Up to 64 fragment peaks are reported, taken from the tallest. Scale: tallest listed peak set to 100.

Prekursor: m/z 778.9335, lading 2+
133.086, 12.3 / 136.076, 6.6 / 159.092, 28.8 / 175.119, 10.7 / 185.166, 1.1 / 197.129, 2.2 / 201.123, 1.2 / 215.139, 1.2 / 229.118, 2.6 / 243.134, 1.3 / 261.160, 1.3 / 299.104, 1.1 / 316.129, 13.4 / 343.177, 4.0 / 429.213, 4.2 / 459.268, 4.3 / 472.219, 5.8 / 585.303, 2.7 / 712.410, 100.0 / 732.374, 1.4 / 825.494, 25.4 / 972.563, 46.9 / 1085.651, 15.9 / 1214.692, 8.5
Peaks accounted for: W immonium = 159.092, y1 = 175.119, internal EL-CO = 215.139, internal EL = 243.134, internal LF = 261.160, internal WE = 316.129, b3 = 343.177, internal WEL = 429.213, y5 = 459.268, b4 = 472.219, b5 = 585.303, y8 = 712.410, b6 = 732.374, y9 = 825.494, y10 = 972.563, y11 = 1085.651, y12 = 1214.692
Hits:
1. GVWELFIPGVGVGAR	almost certain
Modified residues: none; Molecular formula: C74H113N19O18; Monoisotopic mass: 1555.8511 Da; Precursor mass error: +0.9 ppm; Backbone bonds with an ion: 7 of 14; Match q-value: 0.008; Neutral mass: 1555.852 Da

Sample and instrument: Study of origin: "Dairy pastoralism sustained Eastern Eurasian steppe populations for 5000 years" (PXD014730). Recorded for this sample: organism: Homo sapiens (ancient); material: dental calculus; extract: demineralized, SP3 protein extraction. Peptides were produced with trypsin as the protease. Instrument of acquisition: Q Exactive.